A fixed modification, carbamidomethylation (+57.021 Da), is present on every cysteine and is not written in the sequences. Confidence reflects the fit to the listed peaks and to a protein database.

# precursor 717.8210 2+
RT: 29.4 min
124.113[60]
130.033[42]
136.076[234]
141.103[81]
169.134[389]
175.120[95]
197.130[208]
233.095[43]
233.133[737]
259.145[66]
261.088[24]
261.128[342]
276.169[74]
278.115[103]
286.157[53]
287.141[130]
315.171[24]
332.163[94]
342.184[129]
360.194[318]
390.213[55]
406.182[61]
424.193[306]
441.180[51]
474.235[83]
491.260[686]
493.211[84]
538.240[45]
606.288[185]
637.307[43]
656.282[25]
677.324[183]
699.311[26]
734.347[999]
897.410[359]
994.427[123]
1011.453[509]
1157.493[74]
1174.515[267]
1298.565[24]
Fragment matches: 136.076 (Y immonium) | 175.120 (y1) | 197.130 (b2-CH4SO) | 233.133 (a2) | 259.145 (y2-NH3) | 261.128 (b2) | 276.169 (y2) | 278.115 (internal-YN) | 360.194 (b3-CH4SO) | 390.213 (y3) | 406.182 (b3-H2O) | 424.193 (b3) | 441.180 (internal-YNY) | 474.235 (y4-NH3) | 491.260 (y4) | 538.240 (b4) | 606.288 (y5) | 677.324 (y6) | 734.347 (y7) | 897.410 (y8) | 994.427 (y9-NH3) | 1011.453 (y9) | 1157.493 (y10-NH3) | 1174.515 (y10)
Suggested sequence: M[Oxidation]LYNYGADTNTR
Est. probability: 99%
Mods: oxidation on M1 | Molecular formula: C60H91N17O22S | Calculated monoisotopic mass: 1433.6245 Da | Precursor error: +2.0 ppm | From protein: Ankyrin repeat and SOCS box protein 7 (ASB7, Q9H672) | Species: Homo sapiens | Order not fixed by the main ion series: M1-L2

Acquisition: Sample source (organism): Homo sapiens. The protein sample was treated with trypsin for digestion. Fragment ions were generated by HCD.